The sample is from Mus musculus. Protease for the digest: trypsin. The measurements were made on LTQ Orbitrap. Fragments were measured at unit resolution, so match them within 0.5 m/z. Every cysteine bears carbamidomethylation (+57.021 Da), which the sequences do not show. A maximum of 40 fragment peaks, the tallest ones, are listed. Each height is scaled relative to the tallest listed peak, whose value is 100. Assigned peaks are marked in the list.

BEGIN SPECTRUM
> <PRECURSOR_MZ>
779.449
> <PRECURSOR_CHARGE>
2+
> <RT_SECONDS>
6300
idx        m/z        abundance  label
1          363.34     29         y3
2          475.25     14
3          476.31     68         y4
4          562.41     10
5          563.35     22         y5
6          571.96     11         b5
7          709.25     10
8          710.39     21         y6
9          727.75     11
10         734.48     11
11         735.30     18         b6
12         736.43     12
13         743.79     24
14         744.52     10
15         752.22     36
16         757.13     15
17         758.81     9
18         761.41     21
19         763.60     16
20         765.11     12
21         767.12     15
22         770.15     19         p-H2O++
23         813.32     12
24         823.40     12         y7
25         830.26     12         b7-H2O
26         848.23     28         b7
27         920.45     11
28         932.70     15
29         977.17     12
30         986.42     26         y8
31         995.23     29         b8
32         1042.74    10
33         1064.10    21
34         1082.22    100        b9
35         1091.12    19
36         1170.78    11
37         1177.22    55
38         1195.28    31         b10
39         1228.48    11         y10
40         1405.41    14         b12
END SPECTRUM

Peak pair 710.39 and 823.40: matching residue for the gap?
It works out to 113.01, which fits leucine or isoleucine (L/I) (residue mass 113.08).

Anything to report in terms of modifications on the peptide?
Yes, the peptide bears a heavy SILAC label on K13.

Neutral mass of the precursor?
A neutral mass of 1556.883 Da follows from (m/z − 1.00728) × 2.

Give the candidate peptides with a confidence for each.
SLEEIYLFSLPIK[Label:13C(6)]
P(correct): 99%

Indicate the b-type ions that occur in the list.
b5, b6, b7, b8, b9, b10 and b12.

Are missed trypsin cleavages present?
No site was missed.